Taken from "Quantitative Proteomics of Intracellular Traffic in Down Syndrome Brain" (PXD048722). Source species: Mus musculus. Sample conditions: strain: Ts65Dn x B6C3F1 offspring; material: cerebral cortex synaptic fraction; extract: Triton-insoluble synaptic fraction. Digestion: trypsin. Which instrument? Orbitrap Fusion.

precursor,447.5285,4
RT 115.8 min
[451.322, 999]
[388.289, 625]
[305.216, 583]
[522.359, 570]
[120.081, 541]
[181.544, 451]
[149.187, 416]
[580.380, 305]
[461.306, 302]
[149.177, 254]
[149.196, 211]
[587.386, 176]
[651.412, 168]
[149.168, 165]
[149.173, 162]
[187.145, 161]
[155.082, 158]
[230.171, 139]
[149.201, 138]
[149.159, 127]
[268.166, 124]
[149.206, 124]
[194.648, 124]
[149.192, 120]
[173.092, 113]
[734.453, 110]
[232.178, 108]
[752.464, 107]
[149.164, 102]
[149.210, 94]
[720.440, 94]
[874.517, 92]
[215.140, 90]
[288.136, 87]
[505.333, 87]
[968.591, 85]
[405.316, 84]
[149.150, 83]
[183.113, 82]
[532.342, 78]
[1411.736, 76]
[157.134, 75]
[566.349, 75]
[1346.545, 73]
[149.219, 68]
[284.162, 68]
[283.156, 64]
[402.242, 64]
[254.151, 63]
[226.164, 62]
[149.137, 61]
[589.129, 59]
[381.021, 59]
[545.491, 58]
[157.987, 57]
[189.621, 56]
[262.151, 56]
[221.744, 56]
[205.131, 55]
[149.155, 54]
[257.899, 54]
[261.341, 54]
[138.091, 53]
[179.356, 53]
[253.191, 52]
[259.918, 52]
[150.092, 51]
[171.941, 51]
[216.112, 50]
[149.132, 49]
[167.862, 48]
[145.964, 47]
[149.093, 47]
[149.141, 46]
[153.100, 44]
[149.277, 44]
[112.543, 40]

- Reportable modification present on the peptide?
  Reportable modification: yes; a TMTpro tag on K2 and a TMTpro tag on K11.

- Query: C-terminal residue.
  K = lysine.

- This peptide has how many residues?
  Length: 11 residues.

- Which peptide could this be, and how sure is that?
  FK(tmtpro)ATISALEAK(tmtpro) (very strong)

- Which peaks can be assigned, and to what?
  451.322 -> y1+ +K(tmtpro), 226.164 -> y1++, 522.359 -> y2+ +A, 580.380 -> b2+ +FK(tmtpro), 651.412 -> b3+ +A, 752.464 -> b4+ +T, 505.333 -> y2-NH3+, 734.453 -> b4-H2O+, 120.081 -> F immonium, 305.216 -> intact tag

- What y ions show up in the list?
  y1 and y2.

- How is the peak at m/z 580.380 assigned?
  Ion: b2+. m/z: 580.380. Corresponds to the first 2 residues (FK), charge 1+.

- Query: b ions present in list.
  b2, b3 and b4.